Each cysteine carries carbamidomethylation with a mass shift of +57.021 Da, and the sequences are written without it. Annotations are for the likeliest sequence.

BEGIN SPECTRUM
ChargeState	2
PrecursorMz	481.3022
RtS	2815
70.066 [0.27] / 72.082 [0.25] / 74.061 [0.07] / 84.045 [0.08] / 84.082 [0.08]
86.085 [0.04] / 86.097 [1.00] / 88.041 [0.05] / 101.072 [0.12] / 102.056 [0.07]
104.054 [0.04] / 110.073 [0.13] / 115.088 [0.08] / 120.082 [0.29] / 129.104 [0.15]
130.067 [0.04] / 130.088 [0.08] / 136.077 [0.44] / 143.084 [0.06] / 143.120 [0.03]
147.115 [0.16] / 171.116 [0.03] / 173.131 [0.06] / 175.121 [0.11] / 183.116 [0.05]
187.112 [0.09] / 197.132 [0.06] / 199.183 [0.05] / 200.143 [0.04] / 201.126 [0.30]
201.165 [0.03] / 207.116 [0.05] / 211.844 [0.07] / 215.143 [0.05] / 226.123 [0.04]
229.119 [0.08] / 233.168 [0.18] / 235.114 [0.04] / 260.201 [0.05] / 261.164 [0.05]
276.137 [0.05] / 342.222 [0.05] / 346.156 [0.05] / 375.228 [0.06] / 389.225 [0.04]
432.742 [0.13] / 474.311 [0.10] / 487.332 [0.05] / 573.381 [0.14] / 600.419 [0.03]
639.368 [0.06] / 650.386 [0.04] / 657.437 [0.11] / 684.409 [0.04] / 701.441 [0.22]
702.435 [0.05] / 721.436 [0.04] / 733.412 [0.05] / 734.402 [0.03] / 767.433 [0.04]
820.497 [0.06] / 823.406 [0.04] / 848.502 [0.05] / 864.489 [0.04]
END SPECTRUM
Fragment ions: 175.121 is y1 +R | 474.311 is y4 +VIS | 573.381 is y5 +V | 701.441 is y6 +Q | 261.164 is b2 +IF | 389.225 is b3 +Q | 684.409 is y6-17 | 342.222 is y6-18^2+ | 233.168 is a2 | 72.082 is imm(V) | 84.045 is imm(Q-17) | 86.097 is imm(L/I) | 101.072 is imm(Q) | 120.082 is imm(F)
Suggested sequence: IFQVVISR
Probability: 90%
Close rivals: none
Calculated monoisotopic mass: 960.5757 Da; Matched intensity: 41%; Bonds covered: 4 of 7; Organism: Homo sapiens; Measured neutral mass: 960.590 Da

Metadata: The sample under study is from Homo sapiens. Experimental condition: strain: HK-2; material: cells. For digestion, trypsin was used. Fragmentation by HCD; spectra measured on Q Exactive.